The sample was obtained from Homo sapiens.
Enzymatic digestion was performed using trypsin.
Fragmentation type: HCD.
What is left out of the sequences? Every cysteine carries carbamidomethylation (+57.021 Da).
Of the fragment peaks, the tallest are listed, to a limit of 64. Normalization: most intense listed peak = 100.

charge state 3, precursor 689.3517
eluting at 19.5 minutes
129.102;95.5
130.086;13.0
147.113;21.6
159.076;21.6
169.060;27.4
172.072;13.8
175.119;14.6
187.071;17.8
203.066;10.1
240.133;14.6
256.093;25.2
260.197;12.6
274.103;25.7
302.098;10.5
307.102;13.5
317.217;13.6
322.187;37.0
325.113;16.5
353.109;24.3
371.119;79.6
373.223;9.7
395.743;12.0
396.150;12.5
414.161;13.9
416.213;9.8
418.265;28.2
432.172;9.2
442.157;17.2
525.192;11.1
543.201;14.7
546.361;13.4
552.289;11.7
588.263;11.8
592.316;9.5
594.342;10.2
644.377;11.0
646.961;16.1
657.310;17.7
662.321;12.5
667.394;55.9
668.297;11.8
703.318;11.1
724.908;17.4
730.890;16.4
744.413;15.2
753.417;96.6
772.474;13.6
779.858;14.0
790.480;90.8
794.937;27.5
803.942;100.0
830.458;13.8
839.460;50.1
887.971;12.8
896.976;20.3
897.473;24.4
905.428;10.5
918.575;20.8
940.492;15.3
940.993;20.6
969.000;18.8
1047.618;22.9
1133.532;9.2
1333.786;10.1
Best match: EGSDATGDGTKEKPFKTGLK (99%)
Molecular formula: C88H144N24O33
Calculated mass: 2065.0328 Da
Precursor mass error: +0.2 ppm
Bond coverage: 16 of 19
Measured neutral mass: 2065.033 Da
Residues whose order the peaks leave open: G9-K11, P14-F15
Matched peaks:
129.102;95.5 [y1-H2O]
130.086;13.0 [y1-NH3]
147.113;21.6 [y1]
159.076;21.6 [a2]
169.060;27.4 [b2-H2O]
172.072;13.8 [none]
175.119;14.6 [none]
187.071;17.8 [b2]
203.066;10.1 [SD internal]
240.133;14.6 [none]
256.093;25.2 [b3-H2O]
260.197;12.6 [y2]
274.103;25.7 [b3]
302.098;10.5 [none]
307.102;13.5 [none]
317.217;13.6 [y3]
322.187;37.0 [none]
325.113;16.5 [none]
353.109;24.3 [none]
371.119;79.6 [b4-H2O]
373.223;9.7 [KPF internal]
395.743;12.0 [y7 2+]
396.150;12.5 [none]
414.161;13.9 [none]
416.213;9.8 [GTKE internal]
418.265;28.2 [y4]
432.172;9.2 [none]
442.157;17.2 [b5-H2O]
525.192;11.1 [none]
543.201;14.7 [b6-H2O]
546.361;13.4 [y5]
552.289;11.7 [none]
588.263;11.8 [none]
592.316;9.5 [none]
594.342;10.2 [none]
644.377;11.0 [PFKTGL internal]
646.961;16.1 [none]
657.310;17.7 [none]
662.321;12.5 [none]
667.394;55.9 [y12 2+]
668.297;11.8 [none]
703.318;11.1 [none]
724.908;17.4 [y13 2+]
730.890;16.4 [none]
744.413;15.2 [y14-H2O 2+]
753.417;96.6 [y14 2+]
772.474;13.6 [y7-H2O]
779.858;14.0 [none]
790.480;90.8 [y7]
794.937;27.5 [y15-H2O 2+]
803.942;100.0 [y15 2+]
830.458;13.8 [y16-H2O 2+]
839.460;50.1 [y16 2+]
887.971;12.8 [y17-H2O 2+]
896.976;20.3 [y17 2+]
897.473;24.4 [y17 2+ isotope]
905.428;10.5 [none]
918.575;20.8 [y8]
940.492;15.3 [y18 2+]
940.993;20.6 [y18 2+ isotope]
969.000;18.8 [y19 2+]
1047.618;22.9 [y9]
1133.532;9.2 [none]
1333.786;10.1 [y12]